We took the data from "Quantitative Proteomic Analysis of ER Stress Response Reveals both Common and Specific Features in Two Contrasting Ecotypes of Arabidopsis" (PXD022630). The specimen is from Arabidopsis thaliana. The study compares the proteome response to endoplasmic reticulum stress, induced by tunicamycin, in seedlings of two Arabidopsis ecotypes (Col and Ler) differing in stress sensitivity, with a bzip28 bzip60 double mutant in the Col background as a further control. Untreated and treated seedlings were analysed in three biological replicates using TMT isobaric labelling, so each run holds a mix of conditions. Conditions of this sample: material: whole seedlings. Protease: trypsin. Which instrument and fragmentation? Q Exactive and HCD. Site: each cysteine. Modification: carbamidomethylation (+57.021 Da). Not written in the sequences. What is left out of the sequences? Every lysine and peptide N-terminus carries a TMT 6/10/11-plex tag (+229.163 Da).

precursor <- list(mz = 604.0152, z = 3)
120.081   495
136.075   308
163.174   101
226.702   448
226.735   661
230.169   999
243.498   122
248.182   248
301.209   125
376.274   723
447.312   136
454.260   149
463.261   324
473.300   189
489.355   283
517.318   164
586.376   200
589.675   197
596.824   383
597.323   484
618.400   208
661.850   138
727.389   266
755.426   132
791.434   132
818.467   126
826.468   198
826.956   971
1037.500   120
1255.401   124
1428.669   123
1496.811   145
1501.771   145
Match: ATAIIGEVADELK with a sodium ion in place of a proton (+21.982 Da); the site is not settled
How sure: 90%
Fragment ions: [(230.169, "intact tag"), (301.209, "b1"), (376.274, "y1"), (454.260, "y6-18^2"), (463.261, "y6^2"), (473.300, "b3"), (489.355, "y2"), (586.376, "b4"), (618.400, "y3"), (755.426, "y4"), (826.468, "y5"), (1037.500, "y7-17")]